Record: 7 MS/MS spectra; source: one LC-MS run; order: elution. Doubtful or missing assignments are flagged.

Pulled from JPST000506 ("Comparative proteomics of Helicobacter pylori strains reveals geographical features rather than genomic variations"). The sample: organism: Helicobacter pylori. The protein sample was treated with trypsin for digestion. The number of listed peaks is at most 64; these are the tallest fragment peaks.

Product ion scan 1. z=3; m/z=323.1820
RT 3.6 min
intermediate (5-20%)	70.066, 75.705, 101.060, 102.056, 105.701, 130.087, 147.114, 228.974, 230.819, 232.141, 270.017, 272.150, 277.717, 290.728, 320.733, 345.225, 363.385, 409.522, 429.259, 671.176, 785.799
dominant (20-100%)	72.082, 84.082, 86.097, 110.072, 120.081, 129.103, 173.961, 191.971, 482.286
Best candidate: not identified

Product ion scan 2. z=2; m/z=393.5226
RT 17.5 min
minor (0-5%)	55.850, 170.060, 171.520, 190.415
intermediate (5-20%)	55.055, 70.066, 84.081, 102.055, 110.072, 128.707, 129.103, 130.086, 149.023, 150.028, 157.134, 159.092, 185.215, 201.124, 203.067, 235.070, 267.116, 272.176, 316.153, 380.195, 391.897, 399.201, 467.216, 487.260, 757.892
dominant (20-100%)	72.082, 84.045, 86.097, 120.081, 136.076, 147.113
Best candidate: unassigned

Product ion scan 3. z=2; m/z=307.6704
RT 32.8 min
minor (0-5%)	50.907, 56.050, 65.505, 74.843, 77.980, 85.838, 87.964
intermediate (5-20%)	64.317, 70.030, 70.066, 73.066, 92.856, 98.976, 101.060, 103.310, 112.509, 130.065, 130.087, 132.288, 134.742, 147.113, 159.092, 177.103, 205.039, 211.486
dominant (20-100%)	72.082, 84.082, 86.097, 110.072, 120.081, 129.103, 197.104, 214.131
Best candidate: unknown

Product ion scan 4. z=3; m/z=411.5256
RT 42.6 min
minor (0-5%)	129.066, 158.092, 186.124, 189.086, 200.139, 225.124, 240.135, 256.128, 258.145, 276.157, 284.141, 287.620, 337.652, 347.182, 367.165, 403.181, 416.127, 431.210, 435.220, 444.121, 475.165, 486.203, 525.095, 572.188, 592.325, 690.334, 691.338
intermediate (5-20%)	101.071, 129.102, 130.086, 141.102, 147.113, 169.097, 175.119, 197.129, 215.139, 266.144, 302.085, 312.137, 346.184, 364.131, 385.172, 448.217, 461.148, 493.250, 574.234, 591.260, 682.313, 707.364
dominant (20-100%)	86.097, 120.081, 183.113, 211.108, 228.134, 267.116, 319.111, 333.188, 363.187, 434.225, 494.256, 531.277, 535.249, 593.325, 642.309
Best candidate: unknown

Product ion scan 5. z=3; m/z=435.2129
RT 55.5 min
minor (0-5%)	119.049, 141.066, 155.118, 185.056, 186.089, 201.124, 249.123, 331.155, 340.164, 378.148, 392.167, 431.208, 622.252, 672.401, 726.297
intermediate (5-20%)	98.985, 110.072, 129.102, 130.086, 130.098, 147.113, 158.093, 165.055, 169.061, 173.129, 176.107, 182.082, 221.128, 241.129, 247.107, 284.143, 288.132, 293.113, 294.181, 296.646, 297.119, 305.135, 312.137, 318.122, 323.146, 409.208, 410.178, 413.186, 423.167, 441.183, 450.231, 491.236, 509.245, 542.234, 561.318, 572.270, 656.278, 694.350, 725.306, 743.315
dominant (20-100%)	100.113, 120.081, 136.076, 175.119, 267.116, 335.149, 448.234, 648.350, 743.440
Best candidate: unassigned

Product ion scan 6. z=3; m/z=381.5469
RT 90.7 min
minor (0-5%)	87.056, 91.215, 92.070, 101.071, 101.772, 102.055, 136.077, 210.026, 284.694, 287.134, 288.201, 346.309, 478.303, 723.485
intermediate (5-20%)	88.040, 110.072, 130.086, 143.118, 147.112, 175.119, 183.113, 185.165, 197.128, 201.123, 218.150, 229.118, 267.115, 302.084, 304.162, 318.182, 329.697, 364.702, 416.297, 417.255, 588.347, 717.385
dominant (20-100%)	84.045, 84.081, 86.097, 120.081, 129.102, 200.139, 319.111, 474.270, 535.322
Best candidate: unidentified

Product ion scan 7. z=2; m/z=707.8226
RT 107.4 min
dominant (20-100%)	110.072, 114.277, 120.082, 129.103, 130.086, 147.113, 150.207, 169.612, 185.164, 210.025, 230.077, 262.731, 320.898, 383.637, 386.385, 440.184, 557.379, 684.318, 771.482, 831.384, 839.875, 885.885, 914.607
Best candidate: no reliable match